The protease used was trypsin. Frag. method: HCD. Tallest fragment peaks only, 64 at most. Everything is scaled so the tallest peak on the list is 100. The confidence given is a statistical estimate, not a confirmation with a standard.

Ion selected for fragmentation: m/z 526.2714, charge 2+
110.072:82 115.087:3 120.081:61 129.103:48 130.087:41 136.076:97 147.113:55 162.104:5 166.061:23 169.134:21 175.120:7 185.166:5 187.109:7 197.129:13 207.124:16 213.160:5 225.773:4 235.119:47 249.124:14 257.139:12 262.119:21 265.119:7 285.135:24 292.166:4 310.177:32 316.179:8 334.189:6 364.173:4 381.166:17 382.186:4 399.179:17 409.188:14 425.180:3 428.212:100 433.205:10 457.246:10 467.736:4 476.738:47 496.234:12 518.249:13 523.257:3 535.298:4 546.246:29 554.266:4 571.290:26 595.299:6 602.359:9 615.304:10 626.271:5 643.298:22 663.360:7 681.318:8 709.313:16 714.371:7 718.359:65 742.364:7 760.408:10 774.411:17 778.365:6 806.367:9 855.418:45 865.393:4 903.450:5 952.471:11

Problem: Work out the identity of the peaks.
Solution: 147.113 = y1 +K; 310.177 = y2 +Y; 457.246 = y3 +F; 571.290 = y4 +N; 718.359 = y5 +F; 855.418 = y6 +H; 428.212 = y6++; 952.471 = y7 +P; 476.738 = y7++; 197.129 = b2 +VP; 334.189 = b3 +H; 595.299 = b5 +FN; 742.364 = b6 +F; 129.103 = y1-H2O; 130.087 = y1-NH3; 292.166 = y2-H2O; 554.266 = y4-NH3; 316.179 = b3-H2O; 169.134 = a2; 714.371 = a6; 207.124 = internal PH-CO; 235.119 = internal PH; 257.139 = internal HF-CO; 262.119 = internal FN; 285.135 = internal HF; 382.186 = internal PHF; 399.179 = internal HFN; 409.188 = internal FNF; 425.180 = internal NFY; 496.234 = internal PHFN; 546.246 = internal HFNF; 643.298 = internal PHFNF; 806.367 = internal PHFNFY; 110.072 = imm(H); 120.081 = imm(F); 136.076 = imm(Y)

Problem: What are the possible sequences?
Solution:
* VPHFNFYK	firm, 99%

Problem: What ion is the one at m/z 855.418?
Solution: m/z 855.418 = y6; the last 6 residues (HFNFYK), charge 1+.

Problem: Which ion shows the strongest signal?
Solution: The identity of the m/z 428.212 peak is y6++: the last 6 residues (HFNFYK), charge 2+.

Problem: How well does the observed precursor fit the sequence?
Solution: The deviation from the calculated m/z of 526.2716 is -0.4 ppm.